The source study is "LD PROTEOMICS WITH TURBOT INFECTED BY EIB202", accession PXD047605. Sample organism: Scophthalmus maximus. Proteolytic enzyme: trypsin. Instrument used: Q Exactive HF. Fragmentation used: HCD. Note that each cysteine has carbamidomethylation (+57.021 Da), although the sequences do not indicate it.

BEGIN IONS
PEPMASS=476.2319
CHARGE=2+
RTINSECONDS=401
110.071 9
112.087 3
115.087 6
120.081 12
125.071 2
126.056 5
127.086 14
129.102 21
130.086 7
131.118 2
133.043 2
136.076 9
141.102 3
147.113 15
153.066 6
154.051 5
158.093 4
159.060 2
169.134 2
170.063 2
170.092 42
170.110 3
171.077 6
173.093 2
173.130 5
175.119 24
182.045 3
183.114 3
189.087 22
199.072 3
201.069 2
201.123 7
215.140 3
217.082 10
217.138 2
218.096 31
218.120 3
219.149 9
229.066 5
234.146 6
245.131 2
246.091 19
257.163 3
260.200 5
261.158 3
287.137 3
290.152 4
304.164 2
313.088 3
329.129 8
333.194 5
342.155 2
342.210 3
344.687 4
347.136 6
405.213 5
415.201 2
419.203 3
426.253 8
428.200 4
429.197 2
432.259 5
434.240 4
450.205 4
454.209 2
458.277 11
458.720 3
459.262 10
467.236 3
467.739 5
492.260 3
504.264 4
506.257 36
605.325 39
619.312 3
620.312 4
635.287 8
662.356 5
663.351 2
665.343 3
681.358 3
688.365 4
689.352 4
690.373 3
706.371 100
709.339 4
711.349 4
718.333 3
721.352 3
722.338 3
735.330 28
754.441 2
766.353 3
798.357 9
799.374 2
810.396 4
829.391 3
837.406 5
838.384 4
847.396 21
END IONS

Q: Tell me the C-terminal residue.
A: Arginine, R.

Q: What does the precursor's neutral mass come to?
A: It is 950.449 Da, since (m/z − 1.00728) × 2 gives that value.

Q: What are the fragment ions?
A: 175.119 [y1], 304.164 [y2], 405.213 [y3], 506.257 [y4], 605.325 [y5], 706.371 [y6], 837.406 [y7], 419.203 [y7(2+)], 246.091 [b2], 347.136 [b3], 158.093 [y1-NH3], 287.137 [y2-NH3], 688.365 [y6-H2O], 689.352 [y6-NH3], 344.687 [y6-H2O(2+)], 229.066 [b2-NH3], 329.129 [b3-H2O], 428.200 [b4-H2O], 218.096 [a2], 467.236 [precursor-H2O(2+)], 112.087 [immonium R-NH3]

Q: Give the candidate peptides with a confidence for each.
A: NMTVTTER
Estimated probability: 0.99

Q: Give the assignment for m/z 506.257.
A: The peak at m/z 506.257 is assigned to y4, which represents the last 4 residues (TTER), charge 1+.

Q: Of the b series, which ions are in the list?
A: b2 and b3.

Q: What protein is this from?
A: Ferroptosis suppressor protein 1 (aifm2, A0A2U9CEU8), residues 221 to 228; the same sequence is also encoded elsewhere (other genes: 1).